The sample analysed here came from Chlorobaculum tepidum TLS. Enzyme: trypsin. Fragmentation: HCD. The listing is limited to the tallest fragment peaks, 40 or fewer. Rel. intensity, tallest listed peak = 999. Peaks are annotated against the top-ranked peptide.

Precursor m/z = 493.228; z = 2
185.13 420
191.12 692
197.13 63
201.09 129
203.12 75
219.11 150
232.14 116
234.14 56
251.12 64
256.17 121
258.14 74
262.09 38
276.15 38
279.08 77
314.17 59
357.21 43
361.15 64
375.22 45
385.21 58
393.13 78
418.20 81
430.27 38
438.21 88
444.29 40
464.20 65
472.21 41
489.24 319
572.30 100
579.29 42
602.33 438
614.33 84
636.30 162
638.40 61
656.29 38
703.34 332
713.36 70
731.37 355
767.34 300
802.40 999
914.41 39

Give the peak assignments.
m/z 276.15: y2
m/z 375.22: y3
m/z 636.30: y5
m/z 767.34: y6
m/z 914.41: y7
m/z 219.11: b2
m/z 258.14: y2-H2O
m/z 357.21: y3-H2O
m/z 572.30: y5-CH4SO
m/z 703.34: y6-CH4SO
m/z 191.12: a2
m/z 361.15: M[+15.9949]NV internal
m/z 393.13: MM[+15.9949]N internal

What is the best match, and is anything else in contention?
AFMM[+15.9949]NVEK 0.98
Apparently also in the isolation window: ALAEIANER (2+, m/z 493.77): b2 185.13, b3 256.17, b4 385.21, y3 418.20, y4 489.24, y5 602.33, y6 731.37, y7 802.40